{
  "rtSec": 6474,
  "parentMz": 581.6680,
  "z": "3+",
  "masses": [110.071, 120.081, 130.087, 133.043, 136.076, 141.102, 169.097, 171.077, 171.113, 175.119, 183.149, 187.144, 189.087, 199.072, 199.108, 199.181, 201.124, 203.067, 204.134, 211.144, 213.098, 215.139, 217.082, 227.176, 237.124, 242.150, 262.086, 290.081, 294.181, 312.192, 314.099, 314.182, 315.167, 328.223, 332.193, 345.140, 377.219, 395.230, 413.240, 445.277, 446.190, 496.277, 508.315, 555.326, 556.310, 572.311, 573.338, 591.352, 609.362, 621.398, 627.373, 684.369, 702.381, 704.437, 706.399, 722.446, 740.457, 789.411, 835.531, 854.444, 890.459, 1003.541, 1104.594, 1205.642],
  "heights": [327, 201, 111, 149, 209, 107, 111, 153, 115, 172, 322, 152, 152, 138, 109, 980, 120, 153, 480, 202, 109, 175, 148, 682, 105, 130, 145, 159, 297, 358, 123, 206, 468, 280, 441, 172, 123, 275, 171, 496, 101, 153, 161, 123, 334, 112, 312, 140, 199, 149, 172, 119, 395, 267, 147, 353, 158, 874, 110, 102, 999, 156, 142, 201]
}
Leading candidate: not identified
Precursor neutral mass: 1741.982 Da

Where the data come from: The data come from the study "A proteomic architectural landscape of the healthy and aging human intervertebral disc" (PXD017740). Sample: Homo sapiens. Sample details: material: intervertebral disc; extract: 4M guanidine hydrochloride extract, tryptic peptides; fraction: high pH reversed-phase fraction 2. The proteins were cleaved with trypsin. Precursors were fragmented using HCD; instrument: Orbitrap Fusion Lumos.